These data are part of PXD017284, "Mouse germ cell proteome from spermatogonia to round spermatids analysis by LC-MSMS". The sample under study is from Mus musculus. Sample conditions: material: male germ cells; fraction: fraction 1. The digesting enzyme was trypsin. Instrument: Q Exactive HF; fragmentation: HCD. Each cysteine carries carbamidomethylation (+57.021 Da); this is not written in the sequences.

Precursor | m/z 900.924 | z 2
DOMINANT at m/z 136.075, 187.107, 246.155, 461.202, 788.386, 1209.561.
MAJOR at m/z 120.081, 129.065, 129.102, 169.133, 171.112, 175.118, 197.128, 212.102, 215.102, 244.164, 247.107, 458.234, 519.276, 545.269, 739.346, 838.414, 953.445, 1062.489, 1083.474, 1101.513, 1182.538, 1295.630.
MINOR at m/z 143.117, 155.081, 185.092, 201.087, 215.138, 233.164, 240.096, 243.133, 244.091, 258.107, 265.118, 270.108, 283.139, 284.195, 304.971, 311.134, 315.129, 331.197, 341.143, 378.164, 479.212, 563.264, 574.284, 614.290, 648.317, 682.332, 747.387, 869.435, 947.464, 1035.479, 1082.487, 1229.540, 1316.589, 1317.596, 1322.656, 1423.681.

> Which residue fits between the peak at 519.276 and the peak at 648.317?
Subtraction gives 129.041, which matches the residue mass of glutamate (E) (129.043).

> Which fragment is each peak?
y2 +PK (244.164); y3 +S (331.197); y5 +ST (519.276); y6 +E (648.317); y7 +V (747.387); y9 +AE (947.464); y10 +D (1062.489); y11 +F (1209.561); y13 +TI (1423.681); b2 +DV (215.102); b3 +Y (378.164); b4 +T (479.212); y1-H2O (129.102); b4-H2O (461.202); b5-H2O (574.284); a2 (187.107); Imm-F (120.081); Imm-Y (136.075)

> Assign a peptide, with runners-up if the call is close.
DVYTIFDAEVESTSPK
Reliability: confident

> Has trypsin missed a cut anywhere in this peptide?
No missed cleavages.